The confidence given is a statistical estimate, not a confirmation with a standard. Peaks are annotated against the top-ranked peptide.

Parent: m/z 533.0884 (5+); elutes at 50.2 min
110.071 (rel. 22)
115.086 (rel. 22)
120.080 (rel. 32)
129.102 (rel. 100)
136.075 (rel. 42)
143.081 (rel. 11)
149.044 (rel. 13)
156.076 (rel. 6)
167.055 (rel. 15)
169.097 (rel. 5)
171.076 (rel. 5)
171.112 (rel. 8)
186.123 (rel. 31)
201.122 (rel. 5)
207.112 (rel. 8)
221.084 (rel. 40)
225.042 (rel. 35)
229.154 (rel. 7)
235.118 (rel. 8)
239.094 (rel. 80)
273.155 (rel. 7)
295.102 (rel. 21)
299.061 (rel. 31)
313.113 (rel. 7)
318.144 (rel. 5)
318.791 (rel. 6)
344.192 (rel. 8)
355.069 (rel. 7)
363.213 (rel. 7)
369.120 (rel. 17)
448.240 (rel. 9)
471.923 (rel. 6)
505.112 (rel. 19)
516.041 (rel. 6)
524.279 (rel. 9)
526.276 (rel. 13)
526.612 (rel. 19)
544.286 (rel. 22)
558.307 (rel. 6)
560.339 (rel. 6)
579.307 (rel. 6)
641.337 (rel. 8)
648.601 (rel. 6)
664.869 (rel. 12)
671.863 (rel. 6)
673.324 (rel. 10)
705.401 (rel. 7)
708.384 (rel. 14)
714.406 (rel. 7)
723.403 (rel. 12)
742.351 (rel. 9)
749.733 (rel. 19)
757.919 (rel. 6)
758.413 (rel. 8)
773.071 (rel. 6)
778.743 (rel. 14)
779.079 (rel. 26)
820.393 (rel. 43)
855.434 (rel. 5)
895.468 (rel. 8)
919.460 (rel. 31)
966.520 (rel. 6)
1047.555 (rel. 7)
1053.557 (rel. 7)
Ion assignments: 544.286 (y5), 673.324 (y6 +E), 820.393 (y7 +F), 919.460 (y8 +V), 1047.555 (y9 +K), 524.279 (y9²⁺), 749.733 (y19³⁺), 778.743 (y20³⁺ +S), 143.081 (b2 +AA), 526.276 (y5-H2O), 115.086 (a2), 273.155 (internal-GKS), 344.192 (internal-AGKS), 363.213 (internal-PHK), 110.071 (immonium H), 120.080 (immonium F), 779.079 (y20³⁺+i)
Best hit: AAGKSPEDLERLLPHKVFEGNRPT
Confidence in the match: 0.90
Modified residues: none | Molecular formula: C117H189N35O36 | Calculated mass: 2660.4034 Da | Share of listed intensity explained: 30% | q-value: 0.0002 | Protein match: Glucose-6-phosphate isomerase (GPI, P06744) | Protein positions: 451-474

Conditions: Sample organism: Homo sapiens. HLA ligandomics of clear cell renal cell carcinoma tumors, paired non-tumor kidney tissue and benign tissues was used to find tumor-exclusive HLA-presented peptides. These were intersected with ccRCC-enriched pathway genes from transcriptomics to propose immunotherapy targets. Sample conditions: material: tumor tissue; clinical group: clear cell renal cell carcinoma; extract: HLA class II peptides (Tü39 and L243 immunoprecipitation). Undigested sample; no protease applied. Fragment spectra were generated by HCD and measured on LTQ Orbitrap.